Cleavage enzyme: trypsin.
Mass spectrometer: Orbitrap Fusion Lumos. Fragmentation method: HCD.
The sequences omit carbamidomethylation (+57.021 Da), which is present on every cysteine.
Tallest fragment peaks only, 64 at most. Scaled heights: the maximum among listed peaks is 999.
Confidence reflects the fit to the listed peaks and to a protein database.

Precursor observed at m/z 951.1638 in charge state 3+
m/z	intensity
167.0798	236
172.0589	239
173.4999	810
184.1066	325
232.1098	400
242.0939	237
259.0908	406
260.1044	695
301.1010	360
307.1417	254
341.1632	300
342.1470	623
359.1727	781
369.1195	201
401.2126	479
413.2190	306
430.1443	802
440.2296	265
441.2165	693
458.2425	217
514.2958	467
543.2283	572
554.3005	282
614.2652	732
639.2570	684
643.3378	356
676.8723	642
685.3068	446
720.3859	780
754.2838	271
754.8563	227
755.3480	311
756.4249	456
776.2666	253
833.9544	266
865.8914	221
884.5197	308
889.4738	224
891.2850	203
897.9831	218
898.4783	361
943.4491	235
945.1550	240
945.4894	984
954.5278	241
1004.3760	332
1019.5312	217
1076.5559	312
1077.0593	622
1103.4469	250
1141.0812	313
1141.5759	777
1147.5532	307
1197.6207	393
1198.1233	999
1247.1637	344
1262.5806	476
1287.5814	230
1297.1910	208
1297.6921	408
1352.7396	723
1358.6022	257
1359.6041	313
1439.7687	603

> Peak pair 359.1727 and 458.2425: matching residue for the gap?
The interval measures 99.0698 and matches valine (V), residue mass 99.0684.

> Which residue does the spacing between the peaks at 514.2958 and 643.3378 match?
Gap of 129.0420 observed, consistent with residue mass 129.0426 for glutamate (E).

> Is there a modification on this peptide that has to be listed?
No, none.

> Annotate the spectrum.
y3 +PER	401.21
y4 +L	514.30
y5 +E	643.34
y6 +L	756.42
y7 +K	884.52
y11	1352.74
y11^2	676.87
y12 +S	1439.77
y12^2	720.39
y14^2 +NI	833.95
y15^2 +Q	897.98
y16^2 +L	954.53
y18^2 +DE	1076.56
y19^2 +E	1141.08
y20^2 +L	1197.62
y21^2 +V	1247.16
b2 +QM	260.10
b3 +V	359.17
b4 +V	458.24
y15-NH3^2	889.47
b2-H2O	242.09
b3-H2O	341.16
b3-NH3	342.15
b4-H2O	440.23
b4-NH3	441.22
b5-NH3	554.30
a2	232.11
precursor-H2O^3	945.16
precursor-NH3^3	945.49
int. EE	259.09
y15^2+i	898.48
y18^2+i	1077.06
y19^2+i	1141.58
y20^2+i	1198.12

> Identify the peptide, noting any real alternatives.
QMVVLEDELQNISPEELKLELPER
Posterior probability: 0.99

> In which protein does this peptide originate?
Glia maturation factor gamma (Gmfg, Q9ERL7), residues 41 to 64.